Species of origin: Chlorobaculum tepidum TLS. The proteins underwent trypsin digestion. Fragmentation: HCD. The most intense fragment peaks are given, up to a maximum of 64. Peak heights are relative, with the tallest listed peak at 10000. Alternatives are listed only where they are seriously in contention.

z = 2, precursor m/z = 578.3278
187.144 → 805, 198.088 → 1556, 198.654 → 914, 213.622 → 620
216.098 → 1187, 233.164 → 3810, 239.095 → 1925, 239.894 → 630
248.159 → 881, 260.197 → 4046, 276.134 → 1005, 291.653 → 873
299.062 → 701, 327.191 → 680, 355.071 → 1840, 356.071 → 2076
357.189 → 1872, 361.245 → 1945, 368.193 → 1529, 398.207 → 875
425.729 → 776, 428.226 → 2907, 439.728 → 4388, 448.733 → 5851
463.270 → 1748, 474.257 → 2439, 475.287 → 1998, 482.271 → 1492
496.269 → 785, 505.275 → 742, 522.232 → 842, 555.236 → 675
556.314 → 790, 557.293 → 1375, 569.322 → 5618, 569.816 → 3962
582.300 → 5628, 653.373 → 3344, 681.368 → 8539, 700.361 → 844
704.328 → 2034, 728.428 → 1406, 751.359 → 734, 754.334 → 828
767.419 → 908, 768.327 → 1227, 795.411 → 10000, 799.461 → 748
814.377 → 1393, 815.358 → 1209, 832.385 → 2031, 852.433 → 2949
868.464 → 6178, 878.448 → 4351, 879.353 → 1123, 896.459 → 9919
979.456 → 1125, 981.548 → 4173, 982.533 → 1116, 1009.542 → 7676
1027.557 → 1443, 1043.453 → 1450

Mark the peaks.
260.197 (y(2)+) | 361.245 (y(3)+) | 475.287 (y(4)+) | 728.428 (y(7)+) | 799.461 (y(8)+) | 357.189 (b(3)+) | 428.226 (b(4)+) | 582.300 (b(6)+) | 291.653 (b(6)++) | 681.368 (b(7)+) | 795.411 (b(8)+) | 398.207 (b(8)++) | 896.459 (b(9)+) | 448.733 (b(9)++) | 1009.542 (b(10)+) | 505.275 (b(10)++) | 878.448 (b(9)-H2O+) | 439.728 (b(9)-H2O++) | 496.269 (b(10)-H2O++) | 653.373 (a(7)+) | 767.419 (a(8)+) | 868.464 (a(9)+) | 981.548 (a(10)+) | 569.322 (p-H2O++) | 569.816 (p-NH3++) | 198.088 (internal NT-H2O) | 216.098 (internal NT) | 368.193 (internal PGVN)

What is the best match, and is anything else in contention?
RAEAPGVNTLK 0.99

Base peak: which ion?
The signal at m/z 795.411 is annotated b(8)+: the first 8 residues (RAEAPGVN), charge 1+.